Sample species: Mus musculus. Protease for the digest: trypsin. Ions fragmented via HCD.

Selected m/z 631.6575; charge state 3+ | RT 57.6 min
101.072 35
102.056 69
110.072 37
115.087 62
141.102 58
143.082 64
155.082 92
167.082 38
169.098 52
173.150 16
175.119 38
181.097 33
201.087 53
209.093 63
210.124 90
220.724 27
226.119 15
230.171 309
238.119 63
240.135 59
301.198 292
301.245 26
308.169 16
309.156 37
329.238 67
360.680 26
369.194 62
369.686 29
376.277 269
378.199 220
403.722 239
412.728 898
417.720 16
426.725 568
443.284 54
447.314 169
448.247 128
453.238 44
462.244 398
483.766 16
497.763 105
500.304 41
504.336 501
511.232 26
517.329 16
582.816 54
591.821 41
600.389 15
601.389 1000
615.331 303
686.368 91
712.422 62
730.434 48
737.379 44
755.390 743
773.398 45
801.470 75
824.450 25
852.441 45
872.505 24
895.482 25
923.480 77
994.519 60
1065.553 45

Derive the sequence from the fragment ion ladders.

Precursor m/z 631.6575, charge 3+, neutral mass 1891.951 Da.

y-ion ladder, read starting at the C-terminus, from H2O plus a proton (19.018):
y1 376.277: +357.259 = K(+229.16)
y2 447.314: +71.037 = A
y3 504.336: +57.022 = G
y4 601.389: +97.053 = P
y5 730.434: +129.045 = E
y6 801.470: +71.036 = A
y7 872.505: +71.035 = A
From the final y ion to the whole peptide (MH+): 1020.45 = a gap, not read here

b ions read from the N-terminal end; the starting point is a proton (1.007):
b1 329.238: +328.231 = V with the terminal +229.16
b2 443.284: +114.046 = N
b3 500.304: +57.020 = G
b4 615.331: +115.027 = D
b5 686.368: +71.037 = A

Joining the ladders at b 686.368 and y 872.505: 335.09 = a gap, not read here

Sequence with mass gaps: [TMT6plex]-VNGDA{335.09}AAEPGAK[TMT6plex].

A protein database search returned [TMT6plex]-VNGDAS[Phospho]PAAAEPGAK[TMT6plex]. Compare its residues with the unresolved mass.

S[Phospho]PA accounts for the 335.09 gap (calc. 335.088).
The peptide's calculated mass is 1891.945 Da.

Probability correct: 99%
Peak identities:
- 102.06: immonium E
- 115.09: internal AA-CO
- 141.10: internal PA-CO
- 143.08: internal AA
- 155.08: internal PG
- 169.10: internal PA
- 201.09: internal AE
- 226.12: internal PGA
- 230.17: tag ion
- 240.14: internal PAA
- 301.20: y4++
- 301.25: a1
- 329.24: b1
- 376.28: y1
- 443.28: b2
- 447.31: y2
- 500.30: b3
- 504.34: y3
- 601.39: y4
- 615.33: b4
- 686.37: b5
- 712.42: y5-H2O
- 730.43: y5
- 755.39: b6-H3PO4
- 801.47: y6
- 852.44: b7-H3PO4
- 872.51: y7
- 923.48: b8-H3PO4
- 994.52: b9-H3PO4
- 1065.55: b10-H3PO4